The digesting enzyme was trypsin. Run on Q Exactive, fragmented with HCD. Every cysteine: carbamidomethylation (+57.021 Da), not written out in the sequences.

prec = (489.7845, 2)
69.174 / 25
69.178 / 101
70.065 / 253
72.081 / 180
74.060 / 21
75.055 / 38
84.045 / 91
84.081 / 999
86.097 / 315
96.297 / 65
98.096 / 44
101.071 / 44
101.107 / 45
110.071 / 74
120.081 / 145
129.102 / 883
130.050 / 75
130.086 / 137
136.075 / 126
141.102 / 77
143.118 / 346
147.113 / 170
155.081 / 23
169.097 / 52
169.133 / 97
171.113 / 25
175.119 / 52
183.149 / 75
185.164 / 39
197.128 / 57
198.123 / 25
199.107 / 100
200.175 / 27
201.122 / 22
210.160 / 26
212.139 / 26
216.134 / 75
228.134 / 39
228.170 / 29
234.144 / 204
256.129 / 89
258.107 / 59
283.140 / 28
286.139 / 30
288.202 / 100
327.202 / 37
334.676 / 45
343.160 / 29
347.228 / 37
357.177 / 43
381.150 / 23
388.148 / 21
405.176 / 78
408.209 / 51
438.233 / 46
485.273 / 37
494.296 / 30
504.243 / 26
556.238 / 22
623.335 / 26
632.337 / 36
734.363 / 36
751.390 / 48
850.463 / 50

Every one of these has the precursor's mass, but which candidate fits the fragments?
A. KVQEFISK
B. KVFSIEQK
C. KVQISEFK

KVQEFISK, option A. Looking at matched b and y ions, we get 10 for A, 4 for B and 5 for C.

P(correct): 0.99
Interpreted peaks:
72.081,imm V
84.045,imm E-H2O
84.081,imm K-NH3
86.097,imm L/I
101.071,imm Q
101.107,a1
120.081,imm F
129.102,y1-H2O
130.086,y1-NH3
147.113,y1
200.175,a2
210.160,b2-H2O
216.134,y2-H2O
228.170,b2
234.144,y2
347.228,y3
357.177,int(VQE)
405.176,int(QEF)
485.273,b4
494.296,y4
504.243,int(VQEF)
623.335,y5
632.337,b5
734.363,y6-NH3
751.390,y6
850.463,y7